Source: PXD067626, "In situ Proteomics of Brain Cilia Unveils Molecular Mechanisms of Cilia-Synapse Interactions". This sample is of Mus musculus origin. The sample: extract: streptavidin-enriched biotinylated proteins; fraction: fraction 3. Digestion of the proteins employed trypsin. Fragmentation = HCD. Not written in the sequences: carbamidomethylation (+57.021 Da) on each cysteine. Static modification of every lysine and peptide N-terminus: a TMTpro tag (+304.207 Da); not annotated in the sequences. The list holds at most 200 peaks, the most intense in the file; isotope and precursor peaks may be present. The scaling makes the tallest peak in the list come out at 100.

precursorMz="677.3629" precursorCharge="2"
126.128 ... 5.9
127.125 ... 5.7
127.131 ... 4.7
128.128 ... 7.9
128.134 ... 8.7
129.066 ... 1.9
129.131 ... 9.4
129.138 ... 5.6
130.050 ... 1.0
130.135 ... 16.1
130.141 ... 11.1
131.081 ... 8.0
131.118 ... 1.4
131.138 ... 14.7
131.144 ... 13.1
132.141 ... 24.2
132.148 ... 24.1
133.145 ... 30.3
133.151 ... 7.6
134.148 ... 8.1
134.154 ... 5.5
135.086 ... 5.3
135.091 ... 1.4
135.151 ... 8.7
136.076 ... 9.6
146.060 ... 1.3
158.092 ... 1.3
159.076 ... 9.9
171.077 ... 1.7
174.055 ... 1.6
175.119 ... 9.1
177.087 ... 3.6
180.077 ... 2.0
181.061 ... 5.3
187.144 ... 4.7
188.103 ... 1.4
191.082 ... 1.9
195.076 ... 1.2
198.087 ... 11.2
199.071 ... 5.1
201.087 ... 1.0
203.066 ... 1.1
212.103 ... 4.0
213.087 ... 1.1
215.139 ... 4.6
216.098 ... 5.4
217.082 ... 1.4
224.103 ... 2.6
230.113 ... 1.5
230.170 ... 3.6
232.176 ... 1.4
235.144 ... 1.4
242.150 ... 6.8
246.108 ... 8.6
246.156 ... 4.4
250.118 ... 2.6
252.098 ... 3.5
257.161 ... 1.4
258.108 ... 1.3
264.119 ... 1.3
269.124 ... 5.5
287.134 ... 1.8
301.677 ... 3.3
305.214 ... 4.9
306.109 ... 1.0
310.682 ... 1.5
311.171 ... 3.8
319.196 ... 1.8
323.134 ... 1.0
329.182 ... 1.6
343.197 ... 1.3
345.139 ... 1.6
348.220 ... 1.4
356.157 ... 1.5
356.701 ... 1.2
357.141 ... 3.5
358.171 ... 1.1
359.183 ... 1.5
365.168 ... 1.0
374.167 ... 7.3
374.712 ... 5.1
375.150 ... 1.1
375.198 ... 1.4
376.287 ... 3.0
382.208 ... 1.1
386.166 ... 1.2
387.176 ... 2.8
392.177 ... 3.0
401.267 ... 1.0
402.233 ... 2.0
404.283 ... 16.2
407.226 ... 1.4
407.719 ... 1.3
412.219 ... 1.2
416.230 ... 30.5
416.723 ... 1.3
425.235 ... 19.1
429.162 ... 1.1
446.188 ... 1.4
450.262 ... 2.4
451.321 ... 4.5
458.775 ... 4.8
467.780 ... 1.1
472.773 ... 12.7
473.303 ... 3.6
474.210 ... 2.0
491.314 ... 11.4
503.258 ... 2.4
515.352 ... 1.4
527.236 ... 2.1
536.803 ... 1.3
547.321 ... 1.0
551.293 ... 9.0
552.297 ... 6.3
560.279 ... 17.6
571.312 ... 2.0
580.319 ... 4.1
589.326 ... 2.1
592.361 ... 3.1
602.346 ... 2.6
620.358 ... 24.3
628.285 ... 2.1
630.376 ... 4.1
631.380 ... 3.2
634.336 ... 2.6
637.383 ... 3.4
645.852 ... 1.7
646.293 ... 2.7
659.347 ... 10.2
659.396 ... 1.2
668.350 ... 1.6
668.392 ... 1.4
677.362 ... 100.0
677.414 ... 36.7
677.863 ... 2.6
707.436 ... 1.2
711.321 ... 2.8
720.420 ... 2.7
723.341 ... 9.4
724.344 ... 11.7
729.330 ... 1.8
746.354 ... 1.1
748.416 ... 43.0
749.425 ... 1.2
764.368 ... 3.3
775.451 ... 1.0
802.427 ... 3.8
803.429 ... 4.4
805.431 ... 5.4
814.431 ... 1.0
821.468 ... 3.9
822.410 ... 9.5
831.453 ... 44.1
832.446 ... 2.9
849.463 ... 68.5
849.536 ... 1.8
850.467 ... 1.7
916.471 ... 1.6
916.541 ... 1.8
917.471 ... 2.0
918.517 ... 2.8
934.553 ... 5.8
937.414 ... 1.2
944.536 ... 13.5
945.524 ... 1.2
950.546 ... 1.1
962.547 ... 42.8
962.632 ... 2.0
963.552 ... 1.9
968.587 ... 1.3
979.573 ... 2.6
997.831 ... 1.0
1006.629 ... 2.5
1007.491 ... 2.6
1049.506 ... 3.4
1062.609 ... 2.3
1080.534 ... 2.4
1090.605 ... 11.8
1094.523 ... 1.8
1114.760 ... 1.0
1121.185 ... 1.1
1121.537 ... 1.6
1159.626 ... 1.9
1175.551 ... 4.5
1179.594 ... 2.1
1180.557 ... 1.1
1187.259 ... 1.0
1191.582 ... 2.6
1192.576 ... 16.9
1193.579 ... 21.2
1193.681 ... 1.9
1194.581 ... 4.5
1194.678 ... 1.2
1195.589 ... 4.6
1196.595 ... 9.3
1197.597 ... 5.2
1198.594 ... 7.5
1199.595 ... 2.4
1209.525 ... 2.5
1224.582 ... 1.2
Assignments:
| m/z | ion |
|---|---|
| 177.087 | y2 +AS |
| 264.119 | y3 +S |
| 392.177 | y4 +Q |
| 404.283 | b1 +V |
| 491.314 | b2 +S |
| 620.358 | b3 +E |
| 748.416 | b4 +Q |
| 849.463 | b5 +T |
| 962.547 | b6 +L |
| 1090.605 | b7 +Q |
| 159.076 | y2-H2O |
| 246.108 | y3-H2O |
| 374.167 | y4-H2O |
| 375.150 | y4-NH3 |
| 473.303 | b2-H2O |
| 602.346 | b3-H2O |
| 831.453 | b5-H2O |
| 944.536 | b6-H2O |
| 945.524 | b6-NH3 |
| 1159.626 | b8-H2O |
| 376.287 | a1 |
| 592.361 | a3 |
| 720.420 | a4 |
| 821.468 | a5 |
| 934.553 | a6 |
| 1062.609 | a7 |
| 677.362 | precursor++ |
| 187.144 | internal TL-CO |
| 188.103 | internal QS-CO |
| 198.087 | internal QS-H2O |
| 199.071 | internal SE-H2O |
| 212.103 | internal QT-H2O |
| 215.139 | internal TL |
| 216.098 | internal QS |
| 217.082 | internal SE |
| 230.113 | internal QT |
| 242.150 | internal LQ |
| 258.108 | internal EQ |
| 269.124 | internal QSA-H2O |
| 287.134 | internal QSA |
| 311.171 | internal LQS-H2O |
| 329.182 | internal LQS |
| 343.197 | internal QTL |
| 345.139 | internal SEQ |
| 446.188 | internal SEQT |
| 305.214 | cleaved tag |
| 126.128 | reporter |
| 127.125 | reporter |
| 127.131 | reporter |
| 128.128 | reporter |
| 128.134 | reporter |
| 129.131 | reporter |
| 129.138 | reporter |
| 130.135 | reporter |
| 130.141 | reporter |
| 131.138 | reporter |
| 131.144 | reporter |
| 132.141 | reporter |
| 132.148 | reporter |
| 133.145 | reporter |
| 133.151 | reporter |
| 134.148 | reporter |
| 134.154 | reporter |
| 135.151 | reporter |
| 677.863 | precursor++ M+1 |
| 749.425 | b4 M+1 |
| 850.467 | b5 M+1 |
| 963.552 | b6 M+1 |
Plausible peptides: {"VSEQTLQSAS": "high"}
Modified residues: only the fixed ones; Formula: C50[13C]7H97N13[15N]2O22; Intensity explained: 59%; Bonds covered: 8 of 9; Measured neutral mass: 1352.711 Da; Specificity: one end was not made by the enzyme; Order not fixed by the main ion series: A9-S10